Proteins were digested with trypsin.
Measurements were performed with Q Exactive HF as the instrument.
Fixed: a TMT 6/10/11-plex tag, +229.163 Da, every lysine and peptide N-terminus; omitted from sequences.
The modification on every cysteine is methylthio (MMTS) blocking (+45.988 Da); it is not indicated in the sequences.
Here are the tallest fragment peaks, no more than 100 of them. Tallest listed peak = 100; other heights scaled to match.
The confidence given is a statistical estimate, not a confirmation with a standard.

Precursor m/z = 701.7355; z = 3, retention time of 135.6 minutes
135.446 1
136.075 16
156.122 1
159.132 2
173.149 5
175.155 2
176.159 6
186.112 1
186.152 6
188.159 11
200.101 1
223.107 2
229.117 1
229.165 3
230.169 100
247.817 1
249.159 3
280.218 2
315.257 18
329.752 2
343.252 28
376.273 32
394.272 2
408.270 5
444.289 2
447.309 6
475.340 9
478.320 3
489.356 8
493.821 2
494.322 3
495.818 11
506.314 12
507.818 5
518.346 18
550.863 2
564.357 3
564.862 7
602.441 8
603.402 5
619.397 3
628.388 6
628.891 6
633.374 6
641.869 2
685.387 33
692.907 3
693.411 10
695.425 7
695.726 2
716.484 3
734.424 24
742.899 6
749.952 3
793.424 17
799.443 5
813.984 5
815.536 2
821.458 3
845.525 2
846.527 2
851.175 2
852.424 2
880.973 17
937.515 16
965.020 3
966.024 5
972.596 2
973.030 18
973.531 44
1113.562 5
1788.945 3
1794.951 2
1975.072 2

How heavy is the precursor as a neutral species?
Neutral mass: 2102.185 Da; formula: (m/z − 1.00728) × 3.

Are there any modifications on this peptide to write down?
No, none.

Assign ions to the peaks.
376.273 y1, 447.309 y2, 518.346 y3, 633.374 y4, 495.818 y5(2+), 641.869 y7(2+), 685.387 y8(2+), 742.899 y9(2+), 799.443 y10(2+), 880.973 y11(2+), 343.252 b1, 506.314 b2, 619.397 b3, 734.424 b4, 821.458 b5, 1113.562 b7, 793.424 b9(2+), 315.257 a1, 478.320 a2, 695.726 parent-H2O(3+), 229.117 internal ID, 136.075 Y immonium, 230.169 cleaved tag

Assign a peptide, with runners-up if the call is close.
LYIDSYEKDAAK 99%
Likely co-fragmented peptide: KVEAQLQELQVK (3+), giving 475.340 y2, 603.402 y3, 716.484 y4, 815.536 b3, 845.525 y5